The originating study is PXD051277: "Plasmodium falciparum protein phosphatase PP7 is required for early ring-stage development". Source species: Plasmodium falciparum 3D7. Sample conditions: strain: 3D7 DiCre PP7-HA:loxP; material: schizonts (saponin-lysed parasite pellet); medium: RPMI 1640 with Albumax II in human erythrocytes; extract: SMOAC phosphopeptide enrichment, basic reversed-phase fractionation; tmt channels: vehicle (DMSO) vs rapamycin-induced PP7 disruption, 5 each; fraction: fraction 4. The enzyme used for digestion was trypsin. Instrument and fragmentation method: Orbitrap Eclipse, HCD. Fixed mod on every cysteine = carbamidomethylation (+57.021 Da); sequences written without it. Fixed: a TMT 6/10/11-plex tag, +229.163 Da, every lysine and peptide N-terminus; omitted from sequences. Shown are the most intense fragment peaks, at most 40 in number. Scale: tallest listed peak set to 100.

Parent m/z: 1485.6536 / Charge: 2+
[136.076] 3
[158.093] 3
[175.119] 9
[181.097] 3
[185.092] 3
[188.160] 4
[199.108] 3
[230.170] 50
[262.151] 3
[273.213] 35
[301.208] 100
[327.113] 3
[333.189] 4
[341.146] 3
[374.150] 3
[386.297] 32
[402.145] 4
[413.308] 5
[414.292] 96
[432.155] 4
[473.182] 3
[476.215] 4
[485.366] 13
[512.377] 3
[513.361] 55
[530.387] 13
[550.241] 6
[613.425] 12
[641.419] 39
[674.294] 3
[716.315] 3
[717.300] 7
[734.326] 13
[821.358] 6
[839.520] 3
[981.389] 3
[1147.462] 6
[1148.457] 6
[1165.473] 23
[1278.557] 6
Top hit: AIVQPTY(ph)NSS(ph)EILPSCSPSGCASR
How sure: 0.30
Other contenders: AIVQPTY(ph)NS(ph)SEILPSCSPSGCASR 0.30; AIVQPTYNS(ph)S(ph)EILPSCSPSGCASR 0.30
Same sequence; the site is what is uncertain.
Source protein: Pv-fam-g protein (PF3D7_1455300, Q8IKS5) | Residues: 539-562 | Protein's organism: Plasmodium falciparum | Observed mass: 2969.293 Da
Labelled peaks, taking the likeliest candidate:
Imm-Y	136.08
y_1-NH3	158.09
y_1	175.12
internal PT-H2O	181.10
internal PS	185.09
internal PT	199.11
cleaved tag	230.17
y_2	262.15
a_1	273.21
b_1	301.21
y_3	333.19
a_2	386.30
internal PSGC	402.15
b_2	414.29
internal PSCS	432.16
internal PSGCA	473.18
a_3	485.37
b_3	513.36
y_5	550.24
a_4	613.43
b_4	641.42
y_7-H2O	716.32
y_7-NH3	717.30
y_7	734.33
y_8	821.36
b_6	839.52
y_9	981.39
y_11-H2O	1147.46
y_11-NH3	1148.46
y_11	1165.47
y_12	1278.56